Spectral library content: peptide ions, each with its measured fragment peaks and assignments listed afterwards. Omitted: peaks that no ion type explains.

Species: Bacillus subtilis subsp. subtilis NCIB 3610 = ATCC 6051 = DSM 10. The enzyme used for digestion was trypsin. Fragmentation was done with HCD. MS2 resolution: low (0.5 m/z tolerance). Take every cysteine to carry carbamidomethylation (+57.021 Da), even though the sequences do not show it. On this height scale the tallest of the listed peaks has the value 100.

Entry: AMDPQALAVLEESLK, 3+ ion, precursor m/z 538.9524
203.08 / 14% [b2]
260.12 / 14% [y2]
318.10 / 14% [b3]
347.14 / 16% [y3]
364.27 / 14% [b7^2]
409.20 / 13% [y7^2]
476.16 / 30% [y4]
525.16 / 14% [b5-18]
543.06 / 20% [b5]
605.20 / 80% [y5]
606.27 / 15% [y5 13C]
614.16 / 64% [b6]
615.16 / 25% [b6 13C]
718.30 / 100% [y6]
719.32 / 29% [y6 13C]
727.29 / 30% [b7]
798.29 / 45% [b8]
799.32 / 18% [b8 13C]
817.34 / 50% [y7]
818.33 / 17% [y7 13C]
888.43 / 67% [y8]
889.39 / 23% [y8 13C]
Posterior probability: 99%

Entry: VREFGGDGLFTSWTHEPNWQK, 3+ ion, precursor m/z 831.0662
231.17 / 14% [y3^2]
239.14 / 35% [b2-17]
256.12 / 14% [b2]
275.08 / 15% [y2]
368.08 / 18% [b3-17]
385.13 / 12% [b3]
461.14 / 27% [y3]
672.30 / 100% [y5]
673.33 / 14% [y5 13C]
707.49 / 12% [y11^2]
761.23 / 47% [b7]
762.30 / 11% [b7 13C]
783.30 / 19% [y6-18]
801.25 / 24% [y6]
818.36 / 63% [b8]
819.41 / 20% [b8 13C]
903.39 / 21% [a9]
910.84 / 20% [b16^2]
931.39 / 61% [b9]
932.25 / 11% [b9 13C]
938.32 / 28% [y7]
939.23 / 12% [y7 13C]
1016.11 / 28% [b18^2]
1039.39 / 24% [y8]
1078.44 / 25% [b10]
1079.57 / 18% [b10 13C]
Posterior probability: 99%

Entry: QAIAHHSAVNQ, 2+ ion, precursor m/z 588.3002
243.12 / 7% [y2-18]
261.04 / 59% [y2]
295.17 / 7% [b3-18]
296.16 / 10% [b3-17]
313.17 / 14% [b3]
343.17 / 6% [y3-17]
360.14 / 8% [y3]
366.11 / 6% [b4-18]
488.93 / 5% [y9^2]
503.21 / 9% [b5-18]
504.21 / 16% [b5-17]
521.16 / 8% [b5]
524.20 / 8% [y10^2]
579.63 / 100% [parent-18^2]
640.28 / 7% [b6-18]
641.20 / 13% [b6-17]
655.20 / 9% [y6]
658.35 / 8% [b6]
798.29 / 10% [b8-18]
799.32 / 23% [b8-17]
800.33 / 7% [b8-17 13C]
816.34 / 14% [b8]
863.36 / 11% [y8]
897.32 / 8% [b9-18]
898.34 / 31% [b9-17]
899.45 / 9% [b9-17 13C]
915.37 / 18% [b9]
916.41 / 9% [b9 13C]
976.44 / 13% [y9]
1029.41 / 9% [b10]
Posterior probability: 99%